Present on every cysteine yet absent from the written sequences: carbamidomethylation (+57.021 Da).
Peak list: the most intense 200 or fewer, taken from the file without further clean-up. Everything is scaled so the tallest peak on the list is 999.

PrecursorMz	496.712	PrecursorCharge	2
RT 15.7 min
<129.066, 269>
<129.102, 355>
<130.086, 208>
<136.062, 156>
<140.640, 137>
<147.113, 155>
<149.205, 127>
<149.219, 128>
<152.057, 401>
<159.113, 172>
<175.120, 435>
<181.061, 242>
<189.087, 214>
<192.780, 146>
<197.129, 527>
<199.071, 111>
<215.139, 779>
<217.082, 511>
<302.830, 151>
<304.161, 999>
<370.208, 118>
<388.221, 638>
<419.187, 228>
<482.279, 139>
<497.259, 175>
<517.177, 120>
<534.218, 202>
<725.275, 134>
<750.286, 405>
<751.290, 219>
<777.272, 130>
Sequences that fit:
1. EISEDDER, probability 99%
Modified residues: none
Molecular formula: C38H61N11O20
Theoretical neutral mass: 991.4094 Da
Share of listed intensity explained: 37%
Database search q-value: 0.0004
From protein: Ribosome-recycling factor (frr, B4F2D0)
Location: 147-154
Organism: Proteus mirabilis
Neutral mass: 991.409 Da
Order taken from the database: E1-I2, S3-E4
Fragment matches:
| m/z | ion |
|---|---|
| 175.12 | y(1) +R |
| 304.16 | y(2) +E |
| 419.19 | y(3) +D |
| 534.22 | y(4) +D |
| 750.29 | y(6) +SE |
| 215.14 | a(2) |
| 751.29 | y(6) M+1 |

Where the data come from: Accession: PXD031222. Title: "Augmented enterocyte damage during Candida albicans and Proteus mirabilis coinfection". Species listed for the study: Candida albicans and Proteus mirabilis HI4320. Experimental condition: strain: HI4320; medium: KBM cell culture medium; treatment: none (unconditioned medium); time: 5 h. Proteins were digested with trypsin. The instrument in this experiment was Q Exactive HF.